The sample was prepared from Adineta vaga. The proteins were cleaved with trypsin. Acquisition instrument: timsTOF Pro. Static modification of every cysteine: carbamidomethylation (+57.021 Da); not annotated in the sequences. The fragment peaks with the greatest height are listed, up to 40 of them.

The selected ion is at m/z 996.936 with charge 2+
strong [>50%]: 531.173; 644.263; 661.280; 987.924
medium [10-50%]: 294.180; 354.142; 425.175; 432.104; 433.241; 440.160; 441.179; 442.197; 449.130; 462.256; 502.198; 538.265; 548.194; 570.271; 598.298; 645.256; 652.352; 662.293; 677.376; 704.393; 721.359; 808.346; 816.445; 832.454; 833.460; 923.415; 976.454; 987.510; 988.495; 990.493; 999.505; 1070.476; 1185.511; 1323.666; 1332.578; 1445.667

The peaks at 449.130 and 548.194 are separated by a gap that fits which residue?
The residue matching the gap of 99.064 is valine (V), residue mass 99.068.

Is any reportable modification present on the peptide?
None.

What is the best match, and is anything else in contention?
QCCVIFDFSDCVSDLK [99%]

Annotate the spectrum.
987.924 -> parent-H2O 2+ | 661.280 -> b5 | 644.263 -> b5-NH3 | 531.173 -> b4-NH3 | 1185.511 -> y10 | 923.415 -> y8 | 1070.476 -> y9 | 1332.578 -> y11 | 432.104 -> b3-NH3 | 548.194 -> b4 | 449.130 -> b3 | 721.359 -> y6 | 808.346 -> b6 | 1445.667 -> y12 | 462.256 -> y4

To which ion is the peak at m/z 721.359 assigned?
That peak, m/z 721.359, is y6: the last 6 residues (CVSDLK), charge 1+.

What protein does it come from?
Serine/threonine protein phosphatase 2A regulatory subunit (XAT740_LOCUS41661, A0A815VLR6, Adineta ricciae), residues 278 to 293 (shared; other genes: 9).